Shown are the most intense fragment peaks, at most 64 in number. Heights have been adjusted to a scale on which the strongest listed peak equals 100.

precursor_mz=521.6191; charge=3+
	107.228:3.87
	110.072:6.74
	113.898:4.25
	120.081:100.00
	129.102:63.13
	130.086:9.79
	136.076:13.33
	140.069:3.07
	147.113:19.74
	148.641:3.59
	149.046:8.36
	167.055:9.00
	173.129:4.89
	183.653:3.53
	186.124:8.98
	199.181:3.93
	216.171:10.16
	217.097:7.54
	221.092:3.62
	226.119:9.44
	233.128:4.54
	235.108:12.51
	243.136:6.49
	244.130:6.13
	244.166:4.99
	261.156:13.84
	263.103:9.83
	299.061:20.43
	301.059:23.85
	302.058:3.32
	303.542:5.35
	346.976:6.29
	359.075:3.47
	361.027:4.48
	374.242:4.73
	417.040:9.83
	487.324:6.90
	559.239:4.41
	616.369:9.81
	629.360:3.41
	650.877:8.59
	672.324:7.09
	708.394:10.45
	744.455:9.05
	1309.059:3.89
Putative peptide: FDGKEEIKELLNK
Probability: 0.99
Elemental formula: C70H115N17O23; Calculated mass: 1561.8352 Da; Bonds covered: 8 of 12; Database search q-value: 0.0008; Protein match: Uncharacterized protein (H312_00434, A0A059F4Y8); Protein positions: 93-105; Taxon: Anncaliia algerae; Measured neutral mass: 1561.835 Da
Fragment matches:
	107.228:3.87 ?
	110.072:6.74 ?
	113.898:4.25 ?
	120.081:100.00 immonium F
	129.102:63.13 y(1)-H2O
	130.086:9.79 y(1)-NH3
	136.076:13.33 ?
	140.069:3.07 ?
	147.113:19.74 y(1)
	148.641:3.59 ?
	149.046:8.36 ?
	167.055:9.00 ?
	173.129:4.89 ?
	183.653:3.53 ?
	186.124:8.98 internal GK
	199.181:3.93 ?
	216.171:10.16 ?
	217.097:7.54 ?
	221.092:3.62 ?
	226.119:9.44 ?
	233.128:4.54 ?
	235.108:12.51 a(2)
	243.136:6.49 internal EI
	244.130:6.13 y(2)-NH3
	244.166:4.99 y(4)++
	261.156:13.84 y(2)
	263.103:9.83 b(2)
	299.061:20.43 ?
	301.059:23.85 ?
	302.058:3.32 ?
	303.542:5.35 ?
	346.976:6.29 ?
	359.075:3.47 ?
	361.027:4.48 ?
	374.242:4.73 y(3)
	417.040:9.83 ?
	487.324:6.90 y(4)
	559.239:4.41 ?
	616.369:9.81 y(5)
	629.360:3.41 ?
	650.877:8.59 y(11)++
	672.324:7.09 ?
	708.394:10.45 y(12)++
	744.455:9.05 y(6)
	1309.059:3.89 ?

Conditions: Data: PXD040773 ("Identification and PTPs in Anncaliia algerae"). Organism(s): Anncaliia algerae. Digested with trypsin. Acquisition details: instrument Q Exactive HF, fragmentation HCD.